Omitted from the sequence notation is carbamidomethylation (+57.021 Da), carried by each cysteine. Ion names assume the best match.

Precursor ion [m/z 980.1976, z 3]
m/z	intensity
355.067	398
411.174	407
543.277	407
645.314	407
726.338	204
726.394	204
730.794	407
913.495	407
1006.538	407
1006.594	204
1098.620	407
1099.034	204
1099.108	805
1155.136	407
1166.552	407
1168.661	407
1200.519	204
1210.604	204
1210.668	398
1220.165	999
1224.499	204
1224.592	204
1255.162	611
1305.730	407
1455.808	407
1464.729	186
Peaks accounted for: y12 1455.808, y16++ 913.495, y18++ 1006.538, y20++ 1098.620, y21++ 1155.136, y23++ 1255.162, y24++ 1305.730, y22-H2O++ 1210.668
First choice: LSQTAELIAGEGISLSSLYVEFNQLKK
ID confidence: high, 90%
Elemental formula: C132H216N32O43 | Calculated monoisotopic mass: 2937.5699 Da | Precursor mass error: +0.4 ppm | Share of listed intensity explained: 35% | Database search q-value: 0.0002

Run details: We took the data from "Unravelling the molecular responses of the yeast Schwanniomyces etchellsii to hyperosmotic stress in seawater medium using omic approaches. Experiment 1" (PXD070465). Recorded for this sample: organism: Schwanniomyces etchellsii; strain: CECT 11406; material: yeast cells. Cleavage enzyme: trypsin. The mass spectrometer used for acquisition was TripleTOF 6600+.